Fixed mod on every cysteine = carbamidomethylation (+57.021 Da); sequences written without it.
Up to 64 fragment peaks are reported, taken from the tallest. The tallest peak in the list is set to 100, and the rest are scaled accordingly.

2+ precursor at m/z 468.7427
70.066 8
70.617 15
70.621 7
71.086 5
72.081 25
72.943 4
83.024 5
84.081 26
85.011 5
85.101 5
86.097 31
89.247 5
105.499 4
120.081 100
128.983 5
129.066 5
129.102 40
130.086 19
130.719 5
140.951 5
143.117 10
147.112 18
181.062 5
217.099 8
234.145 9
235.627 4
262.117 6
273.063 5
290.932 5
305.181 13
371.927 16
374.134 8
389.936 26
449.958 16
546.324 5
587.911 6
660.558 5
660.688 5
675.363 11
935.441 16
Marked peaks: y1 +K 147.11; y2 +S 234.15; y3 +A 305.18; y5 +QI 546.32; y6 +E 675.36; b2 +FN 262.12; y1-H2O 129.10; y1-NH3 130.09; b3-NH3 374.13; immonium K-NH3 84.08; immonium L/I 86.10; immonium F 120.08
Peptide candidates:
1. FNEQIASK (0.99)
Mods: none
Mass error: -0.4 ppm
Share of listed intensity explained: 55%
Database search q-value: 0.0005
Residues whose order the peaks leave open: F1-N2, Q4-I5

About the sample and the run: In terms of species, the sample is from Flavobacterium johnsoniae. Sample details: strain: CJ1827 (streptomycin-resistant derivative of ATCC 17061); material: cell lysate; medium: Casitone Yeast Extract (CYE); extract: anti-GFP co-immunoprecipitation after DSSO cross-linking. The peptides result from digestion with trypsin. The experiment used Q Exactive Plus as its mass spectrometer. Fragments with a clear isotope pattern were recalculated as singly charged ions.